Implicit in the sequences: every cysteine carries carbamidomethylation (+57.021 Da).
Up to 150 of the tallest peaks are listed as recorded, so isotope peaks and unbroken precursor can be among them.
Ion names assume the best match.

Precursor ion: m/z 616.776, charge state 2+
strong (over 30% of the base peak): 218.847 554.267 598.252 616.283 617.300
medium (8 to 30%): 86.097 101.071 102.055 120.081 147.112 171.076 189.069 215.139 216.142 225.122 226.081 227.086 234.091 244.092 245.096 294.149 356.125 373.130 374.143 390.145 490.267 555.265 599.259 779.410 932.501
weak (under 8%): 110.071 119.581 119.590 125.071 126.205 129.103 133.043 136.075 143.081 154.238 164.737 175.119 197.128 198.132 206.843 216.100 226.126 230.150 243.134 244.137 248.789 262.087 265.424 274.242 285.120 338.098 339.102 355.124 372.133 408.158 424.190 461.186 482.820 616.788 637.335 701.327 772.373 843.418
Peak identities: 147.112 [y1], 294.149 [y2], 554.267 [y4], 701.327 [y5], 772.373 [y6], 843.418 [y7], 262.087 [b2], 390.145 [b3], 461.186 [b4], 129.103 [y1-H2O], 230.150 [y2-CH4SO], 490.267 [y4-CH4SO], 637.335 [y5-CH4SO], 779.410 [y7-CH4SO], 372.133 [b3-H2O], 133.043 [a1], 234.091 [a2], 408.158 [int. PYM[Oxidation]], 101.071 [imm. Q], 120.081 [imm. F], 136.075 [imm. Y]
Proposed sequence: CTQAAFPYM[Oxidation]K
Match confidence: 0.99
PTMs: oxidation on M9
Elemental formula: C54H81N13O16S2
Monoisotopic mass: 1231.5366 Da
Share of listed intensity explained: 24%
Backbone bonds with an ion: 7 of 9
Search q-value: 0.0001
Precursor neutral mass: 1231.537 Da
Residues whose order the peaks leave open: C1-T2, P7-Y8

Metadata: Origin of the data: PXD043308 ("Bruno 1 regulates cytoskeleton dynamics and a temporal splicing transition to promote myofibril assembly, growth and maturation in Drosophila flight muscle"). The sample was obtained from Drosophila melanogaster. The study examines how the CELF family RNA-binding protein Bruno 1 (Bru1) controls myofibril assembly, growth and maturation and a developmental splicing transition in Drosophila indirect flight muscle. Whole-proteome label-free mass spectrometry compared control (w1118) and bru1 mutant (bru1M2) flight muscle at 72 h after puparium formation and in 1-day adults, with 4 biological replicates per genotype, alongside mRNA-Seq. Sample details: material: flight muscle. The protein sample was treated with trypsin for digestion. The instrument in this experiment was Q Exactive HF; ions were fragmented by HCD.